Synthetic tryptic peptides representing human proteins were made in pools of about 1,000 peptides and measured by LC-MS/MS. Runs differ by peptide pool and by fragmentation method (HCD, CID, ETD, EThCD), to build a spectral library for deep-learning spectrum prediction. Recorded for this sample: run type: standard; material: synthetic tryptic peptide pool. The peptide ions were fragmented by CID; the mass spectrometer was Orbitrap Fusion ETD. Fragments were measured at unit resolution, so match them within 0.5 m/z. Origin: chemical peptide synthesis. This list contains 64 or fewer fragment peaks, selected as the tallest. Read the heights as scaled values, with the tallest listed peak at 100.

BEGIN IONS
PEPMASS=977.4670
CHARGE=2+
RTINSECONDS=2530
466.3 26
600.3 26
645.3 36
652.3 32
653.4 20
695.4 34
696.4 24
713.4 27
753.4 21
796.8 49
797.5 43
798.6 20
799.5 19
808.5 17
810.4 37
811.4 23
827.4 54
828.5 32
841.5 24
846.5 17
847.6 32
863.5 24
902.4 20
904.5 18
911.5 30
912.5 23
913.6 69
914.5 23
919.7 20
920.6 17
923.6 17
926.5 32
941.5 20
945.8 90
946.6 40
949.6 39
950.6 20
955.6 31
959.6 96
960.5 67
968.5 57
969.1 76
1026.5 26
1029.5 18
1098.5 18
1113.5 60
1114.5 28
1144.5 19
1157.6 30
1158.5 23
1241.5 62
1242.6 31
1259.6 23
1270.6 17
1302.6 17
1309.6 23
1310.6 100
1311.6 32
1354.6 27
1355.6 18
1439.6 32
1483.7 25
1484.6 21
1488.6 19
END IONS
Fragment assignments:
  466.3 y3
  652.3 y4
  753.4 y5
  810.4 y6
  911.5 y7
  1026.5 y8
  1113.5 y9
  1241.5 y10
  1354.6 y11
  1483.7 y12
  600.3 b5
  713.4 b6
  841.5 b7
  1144.5 b10
  1302.6 b12
  1488.6 b13
  695.4 b6-18
  968.5 prec-18^2
  811.4 y6 M+1
  1114.5 y9 M+1
  1242.6 y10 M+1
  1355.6 y11 M+1
  1484.6 y12 M+1
Candidates, best first:
1. DELIEIQSDTGTWYQR	confident, 99%
Elemental formula: C85H128N22O31
Explained intensity: 33%
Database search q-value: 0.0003
Measured neutral mass: 1952.919 Da
Peptide ends: one end was not made by the enzyme